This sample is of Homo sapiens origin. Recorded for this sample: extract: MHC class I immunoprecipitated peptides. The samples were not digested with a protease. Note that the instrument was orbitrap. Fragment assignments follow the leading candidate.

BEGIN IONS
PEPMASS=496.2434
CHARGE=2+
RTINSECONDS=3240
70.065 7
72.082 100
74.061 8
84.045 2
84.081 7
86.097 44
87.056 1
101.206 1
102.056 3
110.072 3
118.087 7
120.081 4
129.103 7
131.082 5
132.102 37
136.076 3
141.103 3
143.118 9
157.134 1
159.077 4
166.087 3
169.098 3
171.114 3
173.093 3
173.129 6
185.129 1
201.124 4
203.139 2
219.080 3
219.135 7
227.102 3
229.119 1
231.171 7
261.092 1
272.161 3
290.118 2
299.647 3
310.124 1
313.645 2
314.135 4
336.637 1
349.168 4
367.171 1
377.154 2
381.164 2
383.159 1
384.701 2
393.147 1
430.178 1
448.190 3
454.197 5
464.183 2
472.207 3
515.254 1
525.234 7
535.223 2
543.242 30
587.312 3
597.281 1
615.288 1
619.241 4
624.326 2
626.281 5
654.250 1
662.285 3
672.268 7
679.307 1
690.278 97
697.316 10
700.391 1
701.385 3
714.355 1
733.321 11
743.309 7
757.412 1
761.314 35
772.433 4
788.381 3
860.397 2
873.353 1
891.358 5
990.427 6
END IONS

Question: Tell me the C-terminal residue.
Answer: Leucine or isoleucine [L/I].

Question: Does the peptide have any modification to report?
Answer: Yes. To be listed: oxidation on M7.

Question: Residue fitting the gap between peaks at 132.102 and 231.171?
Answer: Between the peaks lies a gap of 99.069, matching valine (V), for which the residue mass is 99.068.

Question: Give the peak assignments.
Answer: [(132.102, "y1 +L"), (231.171, "y2 +V"), (169.098, "b2 +AP"), (472.207, "b5 +ESS"), (543.242, "b6 +A"), (690.278, "b7 +M[Oxidation]"), (761.314, "b8 +A"), (454.197, "b5-H2O"), (525.234, "b6-H2O"), (626.281, "b7-CH4SO"), (672.268, "b7-H2O"), (697.316, "b8-CH4SO"), (743.309, "b8-H2O"), (141.103, "a2"), (662.285, "a7"), (733.321, "a8"), (131.082, "int. SA-CO"), (143.118, "int. AV-CO"), (159.077, "int. SA"), (171.114, "int. AV"), (219.080, "int. AM[Oxidation]"), (227.102, "int. PE"), (290.118, "int. AM[Oxidation]A"), (314.135, "int. PES"), (393.147, "int. SSAM[Oxidation]"), (619.241, "int. PESSAM[Oxidation]"), (70.065, "Imm-P"), (72.082, "Imm-V"), (84.045, "Imm-E-H2O"), (86.097, "Imm-L/I"), (102.056, "Imm-E")]

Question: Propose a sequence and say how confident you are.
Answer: APESSAM[Oxidation]AVL
Match confidence: 99%

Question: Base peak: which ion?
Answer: The peak at m/z 72.082 comes from Imm-V, that is, the immonium ion of valine.

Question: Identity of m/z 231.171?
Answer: The ion at m/z 231.171 is y2, corresponding to the last 2 residues (VL), charge 1+.

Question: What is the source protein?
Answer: Protein SON (SON, P18583), residues 1351 to 1360.